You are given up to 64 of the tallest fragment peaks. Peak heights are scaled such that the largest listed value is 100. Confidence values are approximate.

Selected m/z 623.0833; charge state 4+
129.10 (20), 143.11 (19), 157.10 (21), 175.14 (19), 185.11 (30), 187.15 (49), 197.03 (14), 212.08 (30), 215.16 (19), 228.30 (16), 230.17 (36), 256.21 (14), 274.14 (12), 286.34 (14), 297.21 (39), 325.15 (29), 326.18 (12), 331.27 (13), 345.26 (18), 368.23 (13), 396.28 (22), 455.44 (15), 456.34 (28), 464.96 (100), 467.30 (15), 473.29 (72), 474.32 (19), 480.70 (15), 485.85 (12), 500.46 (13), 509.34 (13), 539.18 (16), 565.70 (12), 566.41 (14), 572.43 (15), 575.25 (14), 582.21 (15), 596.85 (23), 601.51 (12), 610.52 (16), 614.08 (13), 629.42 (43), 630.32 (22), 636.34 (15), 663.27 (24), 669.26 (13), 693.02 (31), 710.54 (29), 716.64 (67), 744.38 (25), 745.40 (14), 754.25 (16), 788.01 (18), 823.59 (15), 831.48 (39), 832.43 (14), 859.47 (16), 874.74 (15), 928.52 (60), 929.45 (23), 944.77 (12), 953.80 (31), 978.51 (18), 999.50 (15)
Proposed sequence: GATLAAVGTGHTKPIDAPSDGVQAVR (99%)
Mass error: +0.3 ppm
Cleavages seen: 16 of 25
Protein match: Bacteriocin family protein (HKX05_05130, A0A7Y7QYR0)
Neutral mass: 2488.304 Da
Residues the ladder does not order: G1-A2, A6-V7, G8-T9, G10-D16
Explained peaks: 129.10 b2 | 157.10 y1-H2O | 175.14 y1 | 212.08 b3-H2O | 230.17 b3 | 256.21 y2-H2O | 274.14 y2 | 345.26 y3 | 396.28 b5-H2O | 464.96 y9^2 | 467.30 b6-H2O | 473.29 y4 | 474.32 y4+i | 500.46 y10^2 | 566.41 b7-H2O | 572.43 y5 | 629.42 y6 | 630.32 y6+i | 636.34 y19^3 | 693.02 y21^3 | 716.64 y22^3 | 744.38 y7 | 745.40 y7+i | 831.48 y8 | 832.43 y8+i | 874.74 y17^2 | 928.52 y9 | 929.45 y9+i | 953.80 y19^2 | 999.50 y10

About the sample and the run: The study's record names Rhizobium sp. Leaf68 and Sphingomonas sp. Leaf257. Digestion protease: trypsin. Instrument: Orbitrap Fusion (fragmentation by HCD). Low-resolution MS/MS; allow 0.5 m/z on fragment masses.